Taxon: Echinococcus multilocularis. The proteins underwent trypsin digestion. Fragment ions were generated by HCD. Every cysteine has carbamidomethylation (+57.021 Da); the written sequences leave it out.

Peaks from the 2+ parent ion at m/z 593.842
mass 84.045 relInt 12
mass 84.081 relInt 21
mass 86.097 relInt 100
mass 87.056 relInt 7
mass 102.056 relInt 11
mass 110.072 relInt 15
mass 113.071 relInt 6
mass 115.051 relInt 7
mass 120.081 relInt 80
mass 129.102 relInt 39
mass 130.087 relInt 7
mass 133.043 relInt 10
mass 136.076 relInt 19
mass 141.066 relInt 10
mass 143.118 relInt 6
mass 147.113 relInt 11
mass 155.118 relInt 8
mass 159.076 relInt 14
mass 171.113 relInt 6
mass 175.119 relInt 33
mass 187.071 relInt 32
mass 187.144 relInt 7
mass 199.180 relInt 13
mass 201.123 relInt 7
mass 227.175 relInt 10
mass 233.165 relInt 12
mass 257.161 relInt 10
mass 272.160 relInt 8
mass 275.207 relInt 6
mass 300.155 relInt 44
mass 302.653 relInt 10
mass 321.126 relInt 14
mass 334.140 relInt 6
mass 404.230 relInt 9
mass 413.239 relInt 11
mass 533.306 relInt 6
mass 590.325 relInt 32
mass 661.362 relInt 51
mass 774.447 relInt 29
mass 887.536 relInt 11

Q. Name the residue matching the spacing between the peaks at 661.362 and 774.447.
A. A difference of 113.085 is observed; it matches leucine or isoleucine (L/I), residue mass 113.084.

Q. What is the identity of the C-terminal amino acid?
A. Residue: arginine (R).

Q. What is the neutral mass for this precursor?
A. 1185.669 Da; that is (m/z − 1.00728) times 2.

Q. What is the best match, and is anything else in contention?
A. GEILIAGGSITR [99%]

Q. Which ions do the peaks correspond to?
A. 175.119 [y1 +R] | 533.306 [y5] | 590.325 [y6 +G] | 661.362 [y7 +A] | 774.447 [y8 +I] | 887.536 [y9 +L] | 187.071 [b2 +GE] | 300.155 [b3 +I] | 413.239 [b4 +L] | 159.076 [a2] | 272.160 [a3] | 87.056 [GG-CO internal] | 115.051 [GG internal] | 199.180 [IL-CO internal] | 201.123 [SI internal] | 227.175 [IL internal] | 84.045 [imm(E-H2O)] | 86.097 [imm(L/I)] | 102.056 [imm(E)]

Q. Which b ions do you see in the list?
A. b2, b3 and b4.

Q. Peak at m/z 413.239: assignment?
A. m/z 413.239 corresponds to b4, i.e. the first 4 residues (GEIL), charge 1+.